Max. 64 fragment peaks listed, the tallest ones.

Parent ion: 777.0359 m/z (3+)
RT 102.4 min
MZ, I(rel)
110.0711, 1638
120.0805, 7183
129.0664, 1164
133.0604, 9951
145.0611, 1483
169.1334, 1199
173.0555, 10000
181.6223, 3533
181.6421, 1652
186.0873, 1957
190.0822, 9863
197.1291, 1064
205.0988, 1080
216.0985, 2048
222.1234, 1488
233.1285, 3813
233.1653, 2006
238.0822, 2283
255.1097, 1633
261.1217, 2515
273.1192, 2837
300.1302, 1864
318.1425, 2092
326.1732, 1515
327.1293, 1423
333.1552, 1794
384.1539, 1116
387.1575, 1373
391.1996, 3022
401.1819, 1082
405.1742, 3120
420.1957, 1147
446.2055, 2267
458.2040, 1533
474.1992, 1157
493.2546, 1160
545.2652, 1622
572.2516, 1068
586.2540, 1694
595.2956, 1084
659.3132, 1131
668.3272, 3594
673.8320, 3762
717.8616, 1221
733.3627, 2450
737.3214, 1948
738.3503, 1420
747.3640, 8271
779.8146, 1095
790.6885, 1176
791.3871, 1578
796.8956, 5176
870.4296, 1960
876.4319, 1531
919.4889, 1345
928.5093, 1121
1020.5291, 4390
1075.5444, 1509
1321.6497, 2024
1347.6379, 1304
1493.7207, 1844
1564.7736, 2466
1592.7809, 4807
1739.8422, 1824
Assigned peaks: y1 +N = 133.06, y2 +G = 190.08, y3 +A = 261.12, y4 +G = 318.14, y5 +S = 405.17, y8 +FGQ = 737.32, b9 = 1020.53, b12++ +PDN = 673.83, b13 +F = 1493.72, b13++ = 747.36, b14 +V = 1592.78, b14++ = 796.90, b15 +F = 1739.84, b15++ = 870.43, y2-NH3 = 173.06, y4-H2O = 300.13, y5-H2O = 387.16, y7-H2O = 572.25, b4-H2O = 401.18, b5-H2O = 458.20, b6-H2O = 586.25, b13-H2O++ = 738.35, internal GA = 129.07, internal SG = 145.06, internal GQ = 186.09, internal FG = 205.10, internal QS = 216.10, internal GQS-H2O = 255.11, internal GQS = 273.12, internal PDN = 327.13, internal FGQ = 333.16, internal PYGQ = 446.21, internal PDNF = 474.20, Imm-F = 120.08
Shortlist:
- TGPYGQIFRPDNFVFGQSGAGN - very likely, 90%
Calculated mass: 2328.0923 Da
Precursor error: -2.8 ppm
Explained intensity: 67%
Cleavages seen: 10 of 21
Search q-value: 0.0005
Specificity: one end was not made by the enzyme

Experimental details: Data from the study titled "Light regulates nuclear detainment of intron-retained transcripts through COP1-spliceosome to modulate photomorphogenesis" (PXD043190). The sample was taken from Arabidopsis thaliana. Cleaved with trypsin. Instrument used: Orbitrap Fusion. Fragmentation used: HCD.